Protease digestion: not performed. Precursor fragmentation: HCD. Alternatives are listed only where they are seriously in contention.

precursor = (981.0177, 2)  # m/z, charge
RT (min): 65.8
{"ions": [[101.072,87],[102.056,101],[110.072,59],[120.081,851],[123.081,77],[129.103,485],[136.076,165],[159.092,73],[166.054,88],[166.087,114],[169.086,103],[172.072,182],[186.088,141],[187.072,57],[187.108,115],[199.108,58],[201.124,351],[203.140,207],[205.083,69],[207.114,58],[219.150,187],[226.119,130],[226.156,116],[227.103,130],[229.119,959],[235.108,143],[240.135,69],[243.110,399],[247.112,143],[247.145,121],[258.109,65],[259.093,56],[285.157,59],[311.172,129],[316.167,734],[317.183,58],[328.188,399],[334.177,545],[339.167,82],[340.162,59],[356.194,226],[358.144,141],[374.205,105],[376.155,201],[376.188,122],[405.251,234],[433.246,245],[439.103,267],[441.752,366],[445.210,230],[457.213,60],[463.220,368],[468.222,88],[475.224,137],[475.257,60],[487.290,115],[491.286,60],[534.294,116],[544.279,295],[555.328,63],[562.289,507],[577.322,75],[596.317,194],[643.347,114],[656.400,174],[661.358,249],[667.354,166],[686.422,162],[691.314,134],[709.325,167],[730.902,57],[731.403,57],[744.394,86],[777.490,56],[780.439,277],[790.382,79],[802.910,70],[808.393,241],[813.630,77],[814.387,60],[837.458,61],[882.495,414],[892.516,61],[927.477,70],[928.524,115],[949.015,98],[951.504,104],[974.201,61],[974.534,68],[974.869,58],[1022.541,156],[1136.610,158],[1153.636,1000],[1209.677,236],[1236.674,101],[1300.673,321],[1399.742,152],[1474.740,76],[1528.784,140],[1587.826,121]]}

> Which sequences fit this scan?
VSFVEVM(+15.99)PQNQKAIGNAL
Probability correct: 0.99

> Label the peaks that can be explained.
203.140	y2 +AL
317.183	y3 +N
374.205	y4 +G
487.290	y5 +I
686.422	y7 +KA
928.524	y9 +NQ
1153.636	y11 +PQ
577.322	y11(2+)
1300.673	y12 +M(+15.99)
1399.742	y13 +V
1528.784	y14 +E
187.108	b2 +VS
334.177	b3 +F
433.246	b4 +V
562.289	b5 +E
661.358	b6 +V
808.393	b7 +M(+15.99)
1474.740	b13
1587.826	b14 +I
356.194	y4-H2O
1136.610	y11-NH3
1236.674	y12-CH4SO
316.167	b3-H2O
544.279	b5-H2O
643.347	b6-H2O
744.394	b7-CH4SO
790.382	b7-H2O
405.251	a4
534.294	a5
949.015	prec-CH4SO(2+)
243.110	int GNA
285.157	int IGN
328.188	int VEV
340.162	int PQN
358.144	int EVM(+15.99)-H2O
376.155	int EVM(+15.99)
376.188	int FVE
463.220	int SFVE
468.222	int PQNQ
475.224	int VEVM(+15.99)
475.257	int FVEV
596.317	int PQNQK
667.354	int PQNQKA
101.072	imm. Q
102.056	imm. E
120.081	imm. F

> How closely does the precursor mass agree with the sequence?
Expected m/z 981.0117; deviation +6.1 ppm.

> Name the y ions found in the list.
y2, y3, y4, y5, y7, y9, y11, y12, y13 and y14.